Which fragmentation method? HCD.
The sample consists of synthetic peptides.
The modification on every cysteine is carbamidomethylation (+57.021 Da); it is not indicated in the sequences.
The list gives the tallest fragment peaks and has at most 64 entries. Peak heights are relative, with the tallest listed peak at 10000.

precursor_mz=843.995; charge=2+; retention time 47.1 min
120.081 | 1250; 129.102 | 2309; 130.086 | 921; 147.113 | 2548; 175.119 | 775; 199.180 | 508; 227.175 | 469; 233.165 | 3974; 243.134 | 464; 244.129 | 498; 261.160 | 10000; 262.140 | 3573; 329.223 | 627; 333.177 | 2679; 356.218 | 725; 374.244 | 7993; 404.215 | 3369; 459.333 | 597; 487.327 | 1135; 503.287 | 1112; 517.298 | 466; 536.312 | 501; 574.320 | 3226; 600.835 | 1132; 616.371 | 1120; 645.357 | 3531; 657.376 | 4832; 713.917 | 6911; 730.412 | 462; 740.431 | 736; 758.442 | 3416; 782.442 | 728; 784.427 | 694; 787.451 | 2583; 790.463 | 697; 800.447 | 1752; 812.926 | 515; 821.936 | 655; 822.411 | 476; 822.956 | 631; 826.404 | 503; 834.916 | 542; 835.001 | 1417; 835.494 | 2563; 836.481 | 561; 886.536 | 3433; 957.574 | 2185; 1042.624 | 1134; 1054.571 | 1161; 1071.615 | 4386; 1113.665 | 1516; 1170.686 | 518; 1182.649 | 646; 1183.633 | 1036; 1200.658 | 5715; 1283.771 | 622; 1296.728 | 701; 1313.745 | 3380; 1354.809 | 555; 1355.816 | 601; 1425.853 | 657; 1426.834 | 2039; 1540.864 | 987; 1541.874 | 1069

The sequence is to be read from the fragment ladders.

The neutral mass of the precursor (m/z 843.995, 2+) is 1685.975 Da.

The y-ion series, read from the C-terminus, with a start of 19.018 (water plus a proton):
y1 147.113: +128.095 = K
y2 262.140: +115.027 = D
y3 333.177: +71.037 = A
y4 404.215: +71.038 = A
y5 517.298: +113.083 = L/I
y6 574.320: +57.022 = G
y7 645.357: +71.037 = A
y8 758.442: +113.085 = L/I
y9 886.536: +128.094 = K
y10 957.574: +71.038 = A
y11 1071.615: +114.041 = N
y12 1200.658: +129.043 = E
y13 1313.745: +113.087 = L/I
y14 1426.834: +113.089 = L/I
End of the y ladder to MH+: 260.15 = a mass that would fit F + L/I

b fragments, read from the N-terminus, starting with one proton (1.007):
b2 261.160: +260.153 = a mass that would fit F + L/I
b3 374.244: +113.084 = L/I
b4 487.327: +113.083 = L/I
b5 616.371: +129.044 = E
b6 730.412: +114.041 = N
b ion 1042.624: +312.212 = a mass that would fit R + R
b ion 1113.665: +71.041 = A
b ion 1170.686: +57.021 = G
b ion 1283.771: +113.085 = L/I
b ion 1354.809: +71.038 = A
b ion 1425.853: +71.044 = A
b ion 1540.864: +115.011 = D
From the final b ion to the whole peptide (MH+ minus water): 128.11 = K

These steps get as far as [260.153]LLENAKLAGLAADK, leaving the gaps open. Each L may be isoleucine.

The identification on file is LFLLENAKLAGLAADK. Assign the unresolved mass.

260.153: LF, 260.152 by calculation
Calculated mass 1685.972 Da; observed 1685.975 Da.

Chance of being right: 99%
Fragment ions:
* 120.081 = F immonium
* 129.102 = y1-H2O
* 130.086 = y1-NH3
* 147.113 = y1
* 199.180 = internal LL-CO
* 227.175 = internal LL
* 233.165 = a2
* 243.134 = internal LE
* 244.129 = y2-H2O
* 261.160 = b2
* 262.140 = y2
* 333.177 = y3
* 356.218 = internal LLE
* 374.244 = b3
* 404.215 = y4
* 459.333 = a4
* 487.327 = b4
* 503.287 = internal FLLE
* 517.298 = y5
* 536.312 = y11++
* 574.320 = y6
* 600.835 = y12++
* 616.371 = b5
* 645.357 = y7
* 657.376 = y13++
* 713.917 = y14++
* 730.412 = b6
* 740.431 = y8-H2O
* 758.442 = y8
* 784.427 = b7-NH3
* 787.451 = y15++
* 886.536 = y9
* 957.574 = y10
* 1042.624 = b9
* 1071.615 = y11
* 1113.665 = b10
* 1170.686 = b11
* 1182.649 = y12-H2O
* 1183.633 = y12-NH3
* 1200.658 = y12
* 1283.771 = b12
* 1313.745 = y13
* 1354.809 = b13
* 1355.816 = b13 isotope
* 1425.853 = b14
* 1426.834 = y14
* 1540.864 = b15
* 1541.874 = b15 isotope